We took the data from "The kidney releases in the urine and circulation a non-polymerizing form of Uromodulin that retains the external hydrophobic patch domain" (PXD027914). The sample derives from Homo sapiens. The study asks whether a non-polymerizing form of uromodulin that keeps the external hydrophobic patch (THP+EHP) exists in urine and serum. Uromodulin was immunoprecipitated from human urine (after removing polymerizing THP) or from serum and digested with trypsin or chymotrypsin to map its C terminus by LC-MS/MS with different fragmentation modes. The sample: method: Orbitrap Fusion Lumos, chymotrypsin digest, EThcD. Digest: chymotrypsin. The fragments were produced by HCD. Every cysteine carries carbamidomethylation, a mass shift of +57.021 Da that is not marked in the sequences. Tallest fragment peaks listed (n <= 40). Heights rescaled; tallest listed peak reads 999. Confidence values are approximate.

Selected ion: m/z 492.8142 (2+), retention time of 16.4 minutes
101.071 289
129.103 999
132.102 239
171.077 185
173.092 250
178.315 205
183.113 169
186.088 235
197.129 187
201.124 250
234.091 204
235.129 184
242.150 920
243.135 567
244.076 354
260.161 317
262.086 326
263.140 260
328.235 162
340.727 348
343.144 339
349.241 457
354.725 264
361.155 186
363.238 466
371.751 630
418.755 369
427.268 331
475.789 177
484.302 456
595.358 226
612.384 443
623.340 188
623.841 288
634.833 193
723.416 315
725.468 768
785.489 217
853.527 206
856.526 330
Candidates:
1) KAKVGQLQL 99%
Modified residues: none | Calculated mass: 983.6128 Da | Matched intensity: 52% | Bonds covered: 6 of 8 | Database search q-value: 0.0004 | Stretches of unproven order: V4-Q6
Matched peaks:
101.071 289 imm Q
129.103 999 unassigned
132.102 239 y1
171.077 185 unassigned
173.092 250 unassigned
178.315 205 unassigned
183.113 169 b2-NH3
186.088 235 GQ internal
197.129 187 unassigned
201.124 250 unassigned
234.091 204 unassigned
235.129 184 unassigned
242.150 920 y2-H2O
243.135 567 y2-NH3
244.076 354 unassigned
260.161 317 y2
262.086 326 unassigned
263.140 260 unassigned
328.235 162 b3
340.727 348 unassigned
343.144 339 unassigned
349.241 457 unassigned
354.725 264 b7-NH3++
361.155 186 unassigned
363.238 466 b7++
371.751 630 unassigned
418.755 369 b8-NH3++
427.268 331 b8++
475.789 177 unassigned
484.302 456 prec-NH3++
595.358 226 b6-NH3
612.384 443 b6
623.340 188 unassigned
623.841 288 unassigned
634.833 193 unassigned
723.416 315 unassigned
725.468 768 b7
785.489 217 y7
853.527 206 b8
856.526 330 y8